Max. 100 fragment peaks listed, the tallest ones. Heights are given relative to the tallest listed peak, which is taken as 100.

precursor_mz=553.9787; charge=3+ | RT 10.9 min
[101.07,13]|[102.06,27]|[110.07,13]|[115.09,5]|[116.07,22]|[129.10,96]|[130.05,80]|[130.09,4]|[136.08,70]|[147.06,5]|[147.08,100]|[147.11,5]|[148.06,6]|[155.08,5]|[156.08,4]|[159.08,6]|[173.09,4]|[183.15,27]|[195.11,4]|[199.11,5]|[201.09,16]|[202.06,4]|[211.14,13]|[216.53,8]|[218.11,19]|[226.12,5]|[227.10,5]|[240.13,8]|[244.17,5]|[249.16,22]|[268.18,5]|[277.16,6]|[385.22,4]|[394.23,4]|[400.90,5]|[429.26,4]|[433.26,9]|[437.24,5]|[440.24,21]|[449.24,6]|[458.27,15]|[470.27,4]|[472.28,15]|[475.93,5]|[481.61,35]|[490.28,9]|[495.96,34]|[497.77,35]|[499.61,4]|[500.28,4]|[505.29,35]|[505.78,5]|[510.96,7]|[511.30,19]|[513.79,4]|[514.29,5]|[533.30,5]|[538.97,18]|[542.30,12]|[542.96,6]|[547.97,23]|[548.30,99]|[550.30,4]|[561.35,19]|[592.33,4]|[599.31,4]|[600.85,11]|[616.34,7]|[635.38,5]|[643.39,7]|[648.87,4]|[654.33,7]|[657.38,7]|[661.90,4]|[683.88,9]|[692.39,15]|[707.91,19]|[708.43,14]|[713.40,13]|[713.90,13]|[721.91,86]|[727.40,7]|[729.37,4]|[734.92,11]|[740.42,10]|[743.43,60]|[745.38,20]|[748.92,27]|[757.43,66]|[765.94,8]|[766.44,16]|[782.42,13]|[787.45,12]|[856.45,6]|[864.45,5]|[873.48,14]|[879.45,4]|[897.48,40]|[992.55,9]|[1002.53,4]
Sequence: YLRKPEKERIEAQ, very strong, 99%
PTMs: none
Calculated mass: 1658.9104 Da
Explained intensity: 55%
Neutral mass: 1658.914 Da
Assignments:
- 101.07: immonium Q
- 102.06: immonium E
- 130.05: y1-17
- 136.08: immonium Y
- 147.08: y1
- 199.11: PE-28 internal
- 201.09: y2-17
- 218.11: y2
- 227.10: PE internal
- 249.16: a2
- 277.16: b2
- 385.22: b6-18^2+
- 394.23: b6^2+
- 433.26: b3
- 437.24: y7^2+
- 458.27: b7^2+
- 511.30: RKPE internal
- 513.79: b8-18^2+
- 514.29: b8-18^2+ isotope
- 547.97: parent-18^3+
- 548.30: parent-17^3+
- 550.30: y9^2+
- 561.35: b4
- 592.33: b9-17^2+
- 599.31: y5-17
- 600.85: b9^2+
- 616.34: y5
- 648.87: b10-17^2+
- 657.38: b10^2+
- 683.88: y11-17^2+
- 692.39: y11^2+
- 713.40: b11-17^2+
- 713.90: b11-17^2+ isotope
- 721.91: b11^2+
- 740.42: y12-17^2+
- 745.38: y6
- 748.92: y12^2+
- 757.43: b12^2+
- 787.45: b6
- 856.45: y7-17
- 873.48: y7
- 1002.53: y8

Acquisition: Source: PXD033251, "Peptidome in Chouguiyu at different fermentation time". Source species: Siniperca chuatsi. Sample details: material: fermented fish (Chouguiyu); treatment: spontaneous fermentation; time: 8 days fermentation; extract: peptide extract (0.01 M HCl, ethanol deproteinised). The samples were not digested with a protease. Peptides were fragmented with HCD and the spectra were recorded on Q Exactive HF.